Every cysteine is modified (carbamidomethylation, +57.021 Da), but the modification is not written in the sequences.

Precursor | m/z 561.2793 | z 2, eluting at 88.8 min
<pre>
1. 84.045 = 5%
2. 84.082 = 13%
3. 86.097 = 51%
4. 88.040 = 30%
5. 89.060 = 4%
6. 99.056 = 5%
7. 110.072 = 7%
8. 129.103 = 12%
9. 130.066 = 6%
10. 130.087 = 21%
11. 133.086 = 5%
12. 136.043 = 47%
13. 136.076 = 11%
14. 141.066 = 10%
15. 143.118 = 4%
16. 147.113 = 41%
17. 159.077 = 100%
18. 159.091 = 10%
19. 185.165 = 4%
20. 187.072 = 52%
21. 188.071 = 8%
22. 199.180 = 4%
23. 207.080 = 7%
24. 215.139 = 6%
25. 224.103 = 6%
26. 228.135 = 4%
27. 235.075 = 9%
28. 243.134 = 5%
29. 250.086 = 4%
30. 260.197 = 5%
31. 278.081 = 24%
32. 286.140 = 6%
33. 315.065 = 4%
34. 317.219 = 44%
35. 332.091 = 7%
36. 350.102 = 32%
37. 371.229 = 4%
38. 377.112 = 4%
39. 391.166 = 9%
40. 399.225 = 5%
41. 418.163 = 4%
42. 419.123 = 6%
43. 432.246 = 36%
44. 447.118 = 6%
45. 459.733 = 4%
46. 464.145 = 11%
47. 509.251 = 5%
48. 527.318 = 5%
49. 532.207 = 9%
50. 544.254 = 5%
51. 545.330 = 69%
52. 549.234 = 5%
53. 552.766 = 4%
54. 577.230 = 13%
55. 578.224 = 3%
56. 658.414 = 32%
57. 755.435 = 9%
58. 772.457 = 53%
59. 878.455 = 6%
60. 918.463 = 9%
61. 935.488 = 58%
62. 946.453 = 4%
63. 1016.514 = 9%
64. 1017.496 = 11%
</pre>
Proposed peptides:
1. DAM[+31.9898]NLLDGIK | 0.90
Elemental formula: C46H80N12O18S; Theoretical neutral mass: 1120.5434 Da; Precursor mass error: +0.6 ppm; Share of listed intensity explained: 78%; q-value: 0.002; Protein: 5'-3' exoribonuclease 1 (XRN1, P22147); Protein positions: 1086-1095; Organism: Saccharomyces cerevisiae; Neutral mass: 1120.544 Da
Ions assigned: imm K-NH3 84.082; imm L/I 86.097; a1 88.040; y1-H2O 129.103; y1-NH3 130.087; y1 147.113; a2 159.077; b2 187.072; int. AM[+31.9898]-CO 207.080; int. NL 228.135; int. AM[+31.9898] 235.075; int. M[+31.9898]N-CO 250.086; y2 260.197; int. M[+31.9898]N 278.081; int. LDG 286.140; y3 317.219; b3-H2O 332.091; b3 350.102; int. M[+31.9898]NL 391.166; int. LLDG 399.225; y4 432.246; b4-NH3 447.118; y8-NH3^2 459.733; b4 464.145; y5-H2O 527.318; y5 545.330; a5 549.234; parent-NH3^2 552.766; b5 577.230; y6 658.414; y7-NH3 755.435; y7 772.457; y8-NH3 918.463; y8 935.488

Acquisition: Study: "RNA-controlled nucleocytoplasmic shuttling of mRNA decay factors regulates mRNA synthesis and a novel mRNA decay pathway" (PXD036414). The sample was taken from Saccharomyces cerevisiae. Recorded for this sample: treatment: anti-FLAG pull-down (bait Xrn1-FLAG); extract: SDS-PAGE in-gel tryptic digest. The protein sample was treated with trypsin for digestion. Precursors were fragmented using HCD; instrument: Q Exactive.